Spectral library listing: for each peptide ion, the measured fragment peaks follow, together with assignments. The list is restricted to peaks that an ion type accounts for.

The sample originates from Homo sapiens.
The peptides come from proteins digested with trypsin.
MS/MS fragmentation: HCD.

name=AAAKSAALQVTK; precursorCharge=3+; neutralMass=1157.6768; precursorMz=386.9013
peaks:
115.088 0.334 <a2>
129.103 1.000 <y1-H2O>
130.087 0.203 <y1-NH3>
143.082 0.154 <b2>
147.114 0.309 <y1>
159.077 0.021 <int. SA>
173.129 0.179 <int. VT-CO>
183.114 0.278 <int. VT-H2O>
200.141 0.733 <int. AK>
201.125 0.081 <int. VT>
214.121 0.023 <b3>
228.135 0.097 <int. QV>
230.115 0.061 <int. SAA>
230.151 0.143 <y2-H2O>
242.152 0.145 <int. LQ>
248.162 0.407 <y2>
269.163 0.052 <int. AKS-H2O>
287.173 0.024 <int. AKS>
311.174 0.072 <int. QVT-H2O>
313.190 0.062 <int. ALQ>
329.182 0.097 <int. QVT>
329.221 0.023 <y3-H2O>
342.218 0.045 <b4>
347.231 0.342 <y3>
358.211 0.210 <int. AAKS>
401.253 0.054 <a5>
411.237 0.064 <b5-H2O>
429.248 0.218 <b5>
457.281 0.214 <y4-H2O>
458.265 0.428 <y4-NH3>
472.295 0.021 <a6>
475.291 0.198 <y4>
482.276 0.029 <b6-H2O>
500.289 0.158 <b6>
553.316 0.107 <b7-H2O>
571.323 0.535 <b7>
588.377 0.214 <y5>
659.413 0.117 <y6>
684.408 0.071 <b8>
730.454 0.118 <y7>
799.470 0.047 <y8-H2O>
817.482 0.362 <y8>
Posterior probability: 99%

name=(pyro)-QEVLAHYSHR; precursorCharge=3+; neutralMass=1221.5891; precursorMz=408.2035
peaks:
157.133 0.214 <int. LA-CO>
175.119 0.294 <y1>
181.108 0.056 <int. AH-CO>
185.128 0.081 <int. LA>
185.165 0.205 <int. VL-CO>
201.123 0.195 <int. EV-CO>
209.103 0.301 <int. AH>
213.087 0.152 <a2>
213.160 0.083 <int. VL>
229.118 0.069 <int. EV>
241.081 0.167 <b2>
273.135 0.055 <int. HY-CO>
295.153 0.063 <y2-NH3>
301.128 0.067 <int. HY>
312.154 0.071 <a3>
322.187 0.161 <int. LAH>
328.180 0.054 <y8+++>
340.150 0.106 <b3>
350.169 1.000 <y5++>
372.166 0.058 <int. AHY>
376.678 0.039 <y6-H2O++>
385.687 0.778 <y6++>
399.211 0.355 <y3>
442.230 0.795 <y7++>
491.764 0.237 <y8++>
547.276 0.064 <y9-H2O++>
562.273 0.965 <y4>
699.326 0.241 <y5>
770.362 0.247 <y6>
Posterior probability: 99%

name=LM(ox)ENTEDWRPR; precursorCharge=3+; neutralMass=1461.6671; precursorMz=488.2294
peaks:
112.087 0.017 <imm. R-NH3>
158.092 0.020 <y1-NH3>
159.092 0.021 <imm. W>
175.119 0.140 <y1>
197.128 0.111 <b2-CH4SO>
213.086 0.039 <int. TE-H2O>
216.098 0.016 <int. NT>
226.082 0.028 <int. EN-H2O>
231.097 0.019 <int. TE>
244.092 0.016 <int. EN>
255.145 0.041 <y2-NH3>
259.075 0.017 <int. M(ox)E-H2O>
261.126 0.053 <b2>
272.172 0.164 <y2>
277.086 0.020 <int. M(ox)E>
299.166 0.043 <y4-NH3++>
307.680 1.000 <y4++>
346.126 0.017 <int. TED>
365.192 0.057 <y5++>
391.131 0.022 <int. M(ox)EN>
411.249 0.034 <y3-NH3>
420.711 0.015 <y6-H2O++>
429.718 0.017 <y6++>
430.220 0.017 <y6++ isotope>
466.896 0.063 <precursor-CH4SO+++>
467.230 0.063 <precursor-CH4SO+++ isotope>
480.239 0.066 <y7++>
Posterior probability: 99%

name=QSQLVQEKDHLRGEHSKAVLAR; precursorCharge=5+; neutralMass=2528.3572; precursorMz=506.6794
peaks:
101.072 0.355 <a1>
102.056 0.096 <imm. E>
110.072 0.213 <imm. H>
175.119 0.247 <y1>
198.088 0.133 <b2-H2O>
199.072 0.198 <b2-NH3>
216.098 0.204 <b2>
246.156 0.084 <y2>
326.146 0.107 <b3-H2O>
327.130 0.349 <b3-NH3>
359.241 0.300 <y3>
372.741 0.134 <y7++>
439.231 0.265 <b4-H2O>
441.269 0.075 <y8++>
458.309 0.302 <y4>
491.952 0.436 <y13+++>
494.273 0.155 <int. KDHL>
503.077 0.878 <precursor-H2O^5>
503.278 1.000 <precursor-NH3^5>
503.478 0.632 <precursor-NH3^5 isotope>
503.679 0.408 <precursor-NH3^5 2nd isotope>
503.878 0.137 <precursor-NH3^5 3rd isotope>
529.346 0.664 <y5>
530.294 0.078 <y14+++>
538.302 0.115 <b5-H2O>
539.281 0.097 <b5-NH3>
572.994 0.165 <y15+++>
616.007 0.279 <y16+++>
644.836 0.156 <b11-H2O++>
658.693 0.255 <y17+++>
691.717 0.143 <y18+++>
729.411 0.085 <y19+++>
737.426 0.074 <y13++>
Posterior probability: 99%

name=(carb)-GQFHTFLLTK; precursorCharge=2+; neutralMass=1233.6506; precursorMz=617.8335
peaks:
120.081 0.186 <imm. F>
129.102 0.645 <y1-H2O>
130.086 0.513 <y1-NH3>
147.113 0.698 <y1>
187.144 0.060 <int. LT-CO>
197.129 0.112 <int. LT-H2O>
201.099 0.119 <a2>
215.139 0.405 <int. LT>
221.128 0.056 <int. TF-CO>
227.176 0.057 <int. LL>
229.093 0.494 <b2>
230.150 0.171 <y2-H2O>
233.165 0.065 <int. FL-CO>
239.114 0.159 <int. HT>
248.160 1.000 <y2>
249.124 0.111 <int. TF>
257.140 0.099 <int. FH-CO>
261.159 0.073 <int. FL>
285.135 0.177 <int. FH>
343.235 0.060 <y3-H2O>
361.245 0.252 <y3>
362.207 0.131 <int. TFL>
368.172 0.095 <int. FHT-H2O>
376.162 0.088 <b3>
386.183 0.198 <int. FHT>
421.250 0.162 <y7-H2O++>
430.254 0.147 <y7++>
474.329 0.096 <y4>
475.293 0.056 <int. TFLL>
485.224 0.118 <a4>
496.195 0.063 <b4-NH3>
499.266 0.236 <int. HTFL>
513.219 0.220 <b4>
559.311 0.069 <y9-NH3++>
586.274 0.067 <a5>
596.261 0.164 <b5-H2O>
597.243 0.072 <b5-NH3>
614.268 0.433 <b5>
621.399 0.151 <y5>
704.436 0.075 <y6-H2O>
722.444 0.280 <y6>
733.344 0.091 <a6>
743.327 0.344 <b6-H2O>
761.336 0.378 <b6>
841.493 0.127 <y7-H2O>
846.431 0.101 <a7>
859.504 0.235 <y7>
874.421 0.403 <b7>
1006.577 0.103 <y8>
Posterior probability: 99%

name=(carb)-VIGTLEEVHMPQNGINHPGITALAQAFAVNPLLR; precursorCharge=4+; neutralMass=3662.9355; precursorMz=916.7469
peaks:
256.165 0.075 <b2>
271.140 0.030 <int. AQA>
288.202 0.026 <y2>
313.187 0.090 <b3>
396.224 0.072 <b4-H2O>
414.235 0.050 <b4>
481.314 0.054 <y4-NH3>
498.340 0.320 <y4>
509.308 0.062 <b5-H2O>
553.335 0.025 <int. PGITAL>
595.358 0.045 <y5-NH3>
612.383 0.501 <y5>
711.451 0.718 <y6>
782.489 0.742 <y7>
884.469 0.027 <b8>
912.472 0.057 <b26+++>
929.557 1.000 <y8>
1000.594 0.481 <y9>
1005.494 0.039 <b18++>
1021.530 0.097 <b9>
1090.551 0.040 <b20++>
1111.617 0.054 <y10-NH3>
1128.655 0.165 <y10>
1132.564 0.057 <b21-NH3++>
1141.076 0.080 <b21++>
1152.572 0.148 <b10>
1167.590 0.050 <b22-H2O++>
1168.085 0.087 <b22-NH3++>
1176.595 0.242 <b22++>
1199.682 0.066 <y11>
1233.142 0.215 <b23++>
1256.691 0.032 <y24++>
1268.665 0.237 <b24++>
1313.694 0.060 <y25-NH3++>
1332.688 0.085 <b25++>
1368.203 0.080 <b26++>
1368.702 0.181 <b26++ isotope>
1912.937 0.048 <b17>
Posterior probability: 90%